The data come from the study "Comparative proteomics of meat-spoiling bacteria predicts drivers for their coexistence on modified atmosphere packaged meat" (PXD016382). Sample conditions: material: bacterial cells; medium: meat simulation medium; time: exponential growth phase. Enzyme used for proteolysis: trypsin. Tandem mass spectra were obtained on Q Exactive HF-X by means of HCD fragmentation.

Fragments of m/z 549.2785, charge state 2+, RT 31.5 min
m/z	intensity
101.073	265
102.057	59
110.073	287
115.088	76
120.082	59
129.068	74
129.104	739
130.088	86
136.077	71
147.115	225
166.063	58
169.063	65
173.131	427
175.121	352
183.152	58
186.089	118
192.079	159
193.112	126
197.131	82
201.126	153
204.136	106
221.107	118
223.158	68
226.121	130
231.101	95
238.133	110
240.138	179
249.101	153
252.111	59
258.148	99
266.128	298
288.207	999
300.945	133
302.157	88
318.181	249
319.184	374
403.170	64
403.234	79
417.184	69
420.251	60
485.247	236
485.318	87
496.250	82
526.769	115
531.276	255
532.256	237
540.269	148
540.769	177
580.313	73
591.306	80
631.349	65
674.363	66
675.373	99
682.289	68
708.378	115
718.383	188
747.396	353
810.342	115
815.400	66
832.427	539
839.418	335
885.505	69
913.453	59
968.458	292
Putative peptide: [Carbamidomethyl]-AHNSLDDLR
Match probability: 70%
Other contenders: AH[Carbamidomethyl]NSLDDLR (confidence 10%)
These differ only in where the modification sits.
Explained peaks (best match): 101.073 is a(1), 110.073 is imm H, 129.068 is b(1), 175.121 is y(1), 238.133 is a(2), 266.128 is b(2), 288.207 is y(2), 403.234 is y(3), 485.247 is y(8)++, 540.269 is precursor-H2O++, 540.769 is precursor-NH3++, 631.349 is y(5), 718.383 is y(6), 810.342 is b(7), 815.400 is y(7)-NH3, 832.427 is y(7)